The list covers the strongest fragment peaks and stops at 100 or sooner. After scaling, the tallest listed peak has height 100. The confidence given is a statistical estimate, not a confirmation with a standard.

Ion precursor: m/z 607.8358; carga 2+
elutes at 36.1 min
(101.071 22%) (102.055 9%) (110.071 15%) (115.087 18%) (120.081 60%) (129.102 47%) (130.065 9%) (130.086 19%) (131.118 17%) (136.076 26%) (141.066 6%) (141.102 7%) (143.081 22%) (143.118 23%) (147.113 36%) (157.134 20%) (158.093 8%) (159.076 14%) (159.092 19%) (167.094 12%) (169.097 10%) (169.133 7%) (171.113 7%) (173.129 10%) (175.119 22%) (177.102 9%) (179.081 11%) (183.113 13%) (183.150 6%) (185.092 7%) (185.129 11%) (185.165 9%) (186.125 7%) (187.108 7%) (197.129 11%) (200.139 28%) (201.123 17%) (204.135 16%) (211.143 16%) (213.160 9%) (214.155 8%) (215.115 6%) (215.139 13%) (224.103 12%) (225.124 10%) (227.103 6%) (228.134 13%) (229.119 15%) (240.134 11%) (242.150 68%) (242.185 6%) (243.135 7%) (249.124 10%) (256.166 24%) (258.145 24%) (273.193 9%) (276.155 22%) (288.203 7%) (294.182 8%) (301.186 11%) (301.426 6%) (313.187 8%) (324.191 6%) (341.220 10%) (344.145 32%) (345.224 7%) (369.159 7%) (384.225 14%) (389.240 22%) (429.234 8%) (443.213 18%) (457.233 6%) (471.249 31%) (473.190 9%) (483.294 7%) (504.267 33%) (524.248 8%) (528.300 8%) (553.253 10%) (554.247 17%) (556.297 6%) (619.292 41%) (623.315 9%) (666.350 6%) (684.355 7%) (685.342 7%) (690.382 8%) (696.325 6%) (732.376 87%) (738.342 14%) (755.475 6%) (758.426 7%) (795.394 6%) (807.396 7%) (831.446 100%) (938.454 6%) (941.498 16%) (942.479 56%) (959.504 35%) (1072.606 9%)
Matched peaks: 831.446 y7+, 732.376 y6+, 942.479 y8-NH3+, 129.102 y1-H2O+, 619.292 y5+, 147.113 y1+, 959.504 y8+, 504.267 y4+, 344.145 int. LDD, 471.249 y8-H2O++, 256.166 b3+, 258.145 y2-H2O+, 276.155 y2+, 389.240 y3+, 101.071 Q immonium, 143.081 b2+, 130.086 y1-NH3+, 115.087 a2+, 443.213 int. VLDD, 941.498 y8-H2O+, 384.225 b4+, 341.220 int. IQV, 102.055 E immonium, 473.190 int. DDIE, 313.187 int. AIQ, 483.294 b5+, 457.233 int. LDDI
Proposed sequence: AAIQVLDDIEK (confidence 0.99)
Molecular formula: C53H91N13O19; Share of listed intensity explained: 47%; Backbone bonds with an ion: 9 of 10; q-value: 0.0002; Residues whose order the peaks leave open: none

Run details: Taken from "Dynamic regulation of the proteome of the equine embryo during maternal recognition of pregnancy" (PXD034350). Taxonomy: Equus caballus. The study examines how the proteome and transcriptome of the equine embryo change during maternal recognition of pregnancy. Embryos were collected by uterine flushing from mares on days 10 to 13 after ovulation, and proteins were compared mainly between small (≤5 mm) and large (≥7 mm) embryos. Conditions of this sample: material: embryo (conceptus). Enzyme used for proteolysis: trypsin. The peptide ions were fragmented by HCD; the mass spectrometer was Q Exactive HF.